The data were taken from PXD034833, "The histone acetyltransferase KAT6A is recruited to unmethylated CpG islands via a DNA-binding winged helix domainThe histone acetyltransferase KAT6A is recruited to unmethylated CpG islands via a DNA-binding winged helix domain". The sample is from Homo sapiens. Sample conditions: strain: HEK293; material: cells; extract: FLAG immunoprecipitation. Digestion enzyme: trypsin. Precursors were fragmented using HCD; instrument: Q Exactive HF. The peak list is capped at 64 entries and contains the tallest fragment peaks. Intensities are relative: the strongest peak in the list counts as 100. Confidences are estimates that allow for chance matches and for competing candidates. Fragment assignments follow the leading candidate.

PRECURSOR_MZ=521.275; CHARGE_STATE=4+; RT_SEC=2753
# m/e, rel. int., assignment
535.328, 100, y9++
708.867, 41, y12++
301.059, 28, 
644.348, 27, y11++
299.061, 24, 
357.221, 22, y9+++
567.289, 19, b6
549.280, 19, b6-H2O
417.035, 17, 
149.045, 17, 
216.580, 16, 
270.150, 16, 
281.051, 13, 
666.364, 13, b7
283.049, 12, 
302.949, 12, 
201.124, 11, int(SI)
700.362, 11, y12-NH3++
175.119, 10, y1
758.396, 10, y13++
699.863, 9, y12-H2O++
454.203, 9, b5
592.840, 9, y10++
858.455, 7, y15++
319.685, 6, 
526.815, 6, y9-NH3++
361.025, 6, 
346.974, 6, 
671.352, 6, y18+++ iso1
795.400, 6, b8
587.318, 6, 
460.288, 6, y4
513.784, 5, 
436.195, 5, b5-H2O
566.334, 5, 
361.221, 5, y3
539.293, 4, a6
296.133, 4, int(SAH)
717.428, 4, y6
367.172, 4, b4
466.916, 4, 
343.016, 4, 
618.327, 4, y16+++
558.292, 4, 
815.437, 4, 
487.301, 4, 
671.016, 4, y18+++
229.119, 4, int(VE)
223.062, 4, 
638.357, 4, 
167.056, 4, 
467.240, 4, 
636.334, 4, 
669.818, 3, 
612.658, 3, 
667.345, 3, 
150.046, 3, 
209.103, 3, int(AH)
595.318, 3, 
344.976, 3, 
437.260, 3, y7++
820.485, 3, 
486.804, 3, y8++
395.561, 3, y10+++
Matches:
1) ASAHSIVECDPVRKEVSVR - 0.99
Cleavages seen: 15 of 18 | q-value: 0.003 | Protein: Kinesin-like protein KIF11 (KIF11, P52732) | Location: 35-53